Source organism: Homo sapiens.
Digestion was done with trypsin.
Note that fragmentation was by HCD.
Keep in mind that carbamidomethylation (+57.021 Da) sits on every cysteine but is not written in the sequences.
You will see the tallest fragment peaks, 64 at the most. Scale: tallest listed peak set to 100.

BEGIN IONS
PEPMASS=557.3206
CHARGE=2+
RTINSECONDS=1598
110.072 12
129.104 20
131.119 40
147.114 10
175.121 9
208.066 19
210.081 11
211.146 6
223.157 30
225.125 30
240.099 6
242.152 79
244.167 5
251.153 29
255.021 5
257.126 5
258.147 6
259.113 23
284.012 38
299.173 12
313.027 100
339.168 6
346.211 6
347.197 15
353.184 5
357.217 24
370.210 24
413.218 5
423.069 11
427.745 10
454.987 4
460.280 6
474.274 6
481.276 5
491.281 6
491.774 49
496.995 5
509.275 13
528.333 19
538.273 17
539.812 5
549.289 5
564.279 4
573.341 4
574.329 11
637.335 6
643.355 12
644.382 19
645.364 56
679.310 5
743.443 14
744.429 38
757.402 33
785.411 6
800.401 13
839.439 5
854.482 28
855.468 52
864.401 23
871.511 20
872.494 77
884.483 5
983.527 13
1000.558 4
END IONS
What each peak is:
y1 +K: 147.114
y3 +AQ(deam): 347.197
y4 +I: 460.280
y5 +N: 574.329
y6 +A: 645.364
y7 +V: 744.429
y8 +Q: 872.494
y9 +Q: 1000.558
b2 +IQ: 242.152
b3 +Q: 370.210
y1-H2O: 129.104
y2-H2O: 258.147
y8-NH3: 855.468
y9-NH3: 983.527
b2-NH3: 225.125
b3-NH3: 353.184
b6-NH3: 637.335
QVA internal: 299.173
QVAN internal: 413.218
Possible sequences:
- IQQVANIAQ(deam)K (0.98)
Formula: C48H84N14O16 | Monoisotopic mass: 1112.6190 Da | Matched intensity: 40% | Bonds covered: 8 of 9 | From protein: Cytoplasmic dynein 2 heavy chain 1 (DYNC2H1, Q8NCM8) | Organism: Homo sapiens | Neutral mass: 1112.627 Da | Order taken from the database: A8-Q9